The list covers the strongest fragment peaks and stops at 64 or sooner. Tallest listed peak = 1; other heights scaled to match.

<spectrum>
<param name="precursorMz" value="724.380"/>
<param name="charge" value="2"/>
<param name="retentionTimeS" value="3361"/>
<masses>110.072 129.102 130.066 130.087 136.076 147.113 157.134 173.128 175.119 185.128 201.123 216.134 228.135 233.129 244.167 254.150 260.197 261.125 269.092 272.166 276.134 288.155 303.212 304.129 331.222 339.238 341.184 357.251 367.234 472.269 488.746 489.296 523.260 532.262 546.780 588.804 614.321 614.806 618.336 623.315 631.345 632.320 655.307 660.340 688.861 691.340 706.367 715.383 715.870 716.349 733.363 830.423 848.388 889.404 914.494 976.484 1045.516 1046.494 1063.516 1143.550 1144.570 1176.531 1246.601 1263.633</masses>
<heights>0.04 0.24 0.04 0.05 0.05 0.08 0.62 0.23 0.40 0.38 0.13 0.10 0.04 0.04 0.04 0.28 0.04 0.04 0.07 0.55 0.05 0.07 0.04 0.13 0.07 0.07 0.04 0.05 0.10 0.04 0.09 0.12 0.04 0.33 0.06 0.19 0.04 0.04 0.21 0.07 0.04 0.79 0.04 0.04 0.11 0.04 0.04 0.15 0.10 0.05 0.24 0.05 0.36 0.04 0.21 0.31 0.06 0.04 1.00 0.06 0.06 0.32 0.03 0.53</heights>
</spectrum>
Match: AISISKDDEWKR [very strong, 99%]
PTMs: none; Calculated monoisotopic mass: 1446.7467 Da; Bonds covered: 11 of 11; From protein: Cytochrome P450 3A11 (Cyp3a11, Q64459); Residues: 117-128; Protein's organism: Mus musculus; Order not shown by the fragments: none
Peak identities: {"a2": 157.134, "internal IS-CO": 173.128, "y1": 175.119, "b2": 185.128, "internal IS": 201.123, "internal SK": 216.134, "a3": 244.167, "b3-H2O": 254.150, "internal SIS": 288.155, "y2": 303.212, "b4-H2O": 367.234, "y7++": 488.746, "y3": 489.296, "y8-H2O++": 523.260, "y8++": 532.262, "y9++": 588.804, "y4": 618.336, "y10-H2O++": 623.315, "y10++": 632.320, "y11++": 688.861, "precursor-NH3++": 715.870, "y5": 733.363, "b8": 830.423, "y6": 848.388, "y7": 976.484, "y8-H2O": 1045.516, "y8-NH3": 1046.494, "y8": 1063.516, "y10-NH3": 1246.601, "y10": 1263.633}

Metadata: This sample is of Mus musculus origin. Conditions of this sample: genotype: wild type; material: intestine; extract: integral membrane fraction (carbonate-extracted); time: adult. The proteins were cleaved with trypsin.